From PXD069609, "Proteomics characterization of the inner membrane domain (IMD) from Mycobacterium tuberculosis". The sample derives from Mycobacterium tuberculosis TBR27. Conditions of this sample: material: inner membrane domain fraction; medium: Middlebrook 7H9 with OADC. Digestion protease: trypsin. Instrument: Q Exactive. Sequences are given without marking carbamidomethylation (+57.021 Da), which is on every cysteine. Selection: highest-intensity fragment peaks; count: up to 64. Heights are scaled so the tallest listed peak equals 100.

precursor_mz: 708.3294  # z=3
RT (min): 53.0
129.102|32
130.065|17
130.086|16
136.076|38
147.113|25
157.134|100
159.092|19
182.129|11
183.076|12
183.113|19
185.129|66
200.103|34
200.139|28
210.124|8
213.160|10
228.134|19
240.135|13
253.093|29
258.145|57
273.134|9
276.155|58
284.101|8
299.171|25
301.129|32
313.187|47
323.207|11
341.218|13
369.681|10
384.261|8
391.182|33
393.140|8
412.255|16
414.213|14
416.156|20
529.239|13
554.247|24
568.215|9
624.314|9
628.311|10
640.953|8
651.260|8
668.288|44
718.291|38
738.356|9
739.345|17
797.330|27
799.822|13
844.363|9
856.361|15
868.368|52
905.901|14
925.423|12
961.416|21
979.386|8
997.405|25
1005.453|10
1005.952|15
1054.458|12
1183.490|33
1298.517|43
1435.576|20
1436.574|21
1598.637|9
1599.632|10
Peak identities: y1-H2O (129.102); y1-NH3 (130.086); immonium Y (136.076); y1 (147.113); a2 (157.134); immonium W (159.092); b2 (185.129); int(AQ) (200.103); int(QV-CO) (200.139); int(VL) (213.160); int(QV) (228.134); int(HD) (253.093); y2-H2O (258.145); int(YH-CO) (273.134); y2 (276.155); int(AQV) (299.171); int(YH) (301.129); b3 (313.187); int(QVL) (341.218); a4 (384.261); y3 (391.182); int(NYD) (393.140); b4 (412.255); int(LYH) (414.213); int(YHD) (416.156); int(LYHD) (529.239); y4 (554.247); int(HDWE) (568.215); b10 2+ (628.311); y5-NH3 (651.260); y5 (668.288); y11 2+ (718.291); y6 (797.330); y12 2+ (799.822); y13 2+ (856.361); y7 (868.368); y14 2+ (905.901); y15-NH3 2+ (961.416); y8 (997.405); y16 2+ (1005.453); y16 2+ iso1 (1005.952); y9 (1183.490); y10 (1298.517); y11 (1435.576); y11 iso1 (1436.574); y12 (1598.637); y12 iso1 (1599.632)
Top hit: LAQVLYHDWEAENYDEK [0.99]
Modified residues: none | Elemental formula: C96H135N23O32 | Calculated monoisotopic mass: 2121.9643 Da | Precursor error: +1.0 ppm | Share of listed intensity explained: 86% | Bonds covered: 16 of 16 | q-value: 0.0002 | Order not fixed by the main ion series: none